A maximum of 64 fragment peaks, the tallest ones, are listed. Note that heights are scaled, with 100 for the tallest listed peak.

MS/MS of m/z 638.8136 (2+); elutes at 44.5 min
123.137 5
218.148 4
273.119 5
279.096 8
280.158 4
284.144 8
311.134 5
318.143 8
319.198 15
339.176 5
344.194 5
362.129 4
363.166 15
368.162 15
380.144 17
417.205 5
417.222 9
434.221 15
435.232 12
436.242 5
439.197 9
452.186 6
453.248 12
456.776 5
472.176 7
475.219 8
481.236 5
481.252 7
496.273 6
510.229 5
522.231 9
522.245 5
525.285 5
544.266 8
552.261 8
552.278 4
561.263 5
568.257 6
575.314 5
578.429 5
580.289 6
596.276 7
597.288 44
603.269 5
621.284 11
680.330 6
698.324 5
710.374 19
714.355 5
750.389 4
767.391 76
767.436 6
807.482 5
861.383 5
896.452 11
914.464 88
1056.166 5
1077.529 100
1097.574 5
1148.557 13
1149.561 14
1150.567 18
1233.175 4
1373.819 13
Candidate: [Carbamidomethyl]-AAYFGIYDTAK
Est. probability: 0.90
Monoisotopic mass: 1275.6136 Da
Precursor error: -0.7 ppm
Explained intensity: 64%
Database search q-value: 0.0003
Protein match: ADP/ATP translocase 2 (SLC25A5, P05141)
Protein positions: 189-199
Protein's organism: Homo sapiens
Neutral mass: 1275.613 Da
Order taken from the database: A10-K11
Peak annotations: 218.148 [y2], 279.096 [YD internal], 319.198 [y3], 363.166 [b3], 368.162 [YFG internal], 380.144 [YDT internal], 417.205 [y4-NH3], 434.221 [y4], 439.197 [AYFG internal], 510.229 [b4], 597.288 [y5], 680.330 [b6], 710.374 [y6], 767.391 [y7], 896.452 [y8-H2O], 914.464 [y8], 1077.529 [y9], 1148.557 [y10], 1149.561 [y10 13C], 1150.567 [y10 13C2]

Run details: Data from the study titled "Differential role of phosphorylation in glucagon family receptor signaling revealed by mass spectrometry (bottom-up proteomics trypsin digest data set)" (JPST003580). The sample material stems from Homo sapiens. Sample details: strain: FreeStyle 293-F; material: cells; treatment: glucagon (1-29); dose: 1 µM; time: 10 min. Protein digestion was performed with trypsin.